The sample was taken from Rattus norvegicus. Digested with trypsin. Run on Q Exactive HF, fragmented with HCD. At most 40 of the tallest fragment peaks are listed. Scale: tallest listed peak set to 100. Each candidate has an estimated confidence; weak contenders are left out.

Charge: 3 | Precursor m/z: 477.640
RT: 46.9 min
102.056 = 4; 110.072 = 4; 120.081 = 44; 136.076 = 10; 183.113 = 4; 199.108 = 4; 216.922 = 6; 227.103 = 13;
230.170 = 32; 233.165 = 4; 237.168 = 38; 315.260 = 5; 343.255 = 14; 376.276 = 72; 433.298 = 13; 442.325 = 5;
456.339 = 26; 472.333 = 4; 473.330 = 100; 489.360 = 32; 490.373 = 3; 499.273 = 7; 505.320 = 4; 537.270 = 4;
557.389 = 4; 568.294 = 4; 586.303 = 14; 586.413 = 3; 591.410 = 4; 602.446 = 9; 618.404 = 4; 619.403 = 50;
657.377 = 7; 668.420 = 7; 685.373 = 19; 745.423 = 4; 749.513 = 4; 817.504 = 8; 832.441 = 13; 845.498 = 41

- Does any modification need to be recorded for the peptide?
  Yes. What should be reported: a TMT 6/10/11-plex tag on the N-terminus and a TMT 6/10/11-plex tag on K8.

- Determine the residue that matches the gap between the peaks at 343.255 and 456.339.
  The gap comes to 113.084. The residue that fits is leucine or isoleucine (L/I), residue mass 113.084.

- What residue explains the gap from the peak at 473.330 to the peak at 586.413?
  That is a gap of 113.083, so it matches leucine or isoleucine (L/I) (residue mass 113.084).

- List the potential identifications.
  - (tmt)-ILYPEIPK(tmt) | 0.99

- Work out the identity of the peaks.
  473.330 y2; 376.276 y1; 619.403 b3; 845.498 b5; 237.168 y2^2; 230.170 intact tag; 456.339 b2; 343.255 b1; 227.103 int PE; 136.076 Imm-Y; 817.504 a5; 315.260 a1; 591.410 a3; 199.108 int PE-CO; 102.056 Imm-E; 586.413 y3

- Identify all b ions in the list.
  b1, b2, b3 and b5.

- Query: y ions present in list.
  y1, y2 and y3.

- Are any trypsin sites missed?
  No missed cleavages.